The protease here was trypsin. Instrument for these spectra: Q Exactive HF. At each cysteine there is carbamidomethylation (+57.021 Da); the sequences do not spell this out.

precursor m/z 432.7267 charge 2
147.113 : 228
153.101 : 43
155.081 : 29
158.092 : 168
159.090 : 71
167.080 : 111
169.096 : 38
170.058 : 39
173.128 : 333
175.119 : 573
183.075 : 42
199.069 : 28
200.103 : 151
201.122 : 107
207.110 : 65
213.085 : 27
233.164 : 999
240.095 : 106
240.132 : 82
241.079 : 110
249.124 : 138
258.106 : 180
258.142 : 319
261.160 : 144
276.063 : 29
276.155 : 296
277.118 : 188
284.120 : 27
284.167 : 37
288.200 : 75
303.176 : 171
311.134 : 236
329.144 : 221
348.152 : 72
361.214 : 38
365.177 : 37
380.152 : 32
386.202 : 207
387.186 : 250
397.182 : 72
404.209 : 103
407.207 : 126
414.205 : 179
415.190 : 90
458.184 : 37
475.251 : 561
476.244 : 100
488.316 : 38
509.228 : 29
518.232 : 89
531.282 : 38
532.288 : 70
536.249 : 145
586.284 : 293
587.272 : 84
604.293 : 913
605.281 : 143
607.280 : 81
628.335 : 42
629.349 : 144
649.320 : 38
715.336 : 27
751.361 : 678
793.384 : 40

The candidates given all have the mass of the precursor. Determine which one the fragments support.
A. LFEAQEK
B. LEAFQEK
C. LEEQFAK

A, namely LFEAQEK. Ion matches (b and y): 7 for A, 4 for B and 2 for C.

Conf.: very high, 99%
Peaks accounted for: 147.113 -> y1, 276.155 -> y2, 404.209 -> y3, 475.251 -> y4, 604.293 -> y5, 751.361 -> y6, 261.160 -> b2, 258.142 -> y2-H2O, 386.202 -> y3-H2O, 387.186 -> y3-NH3, 586.284 -> y5-H2O, 587.272 -> y5-NH3, 233.164 -> a2, 200.103 -> int AQ, 249.124 -> int FE-CO, 258.106 -> int QE, 277.118 -> int FE, 311.134 -> int EAQ-H2O, 329.144 -> int EAQ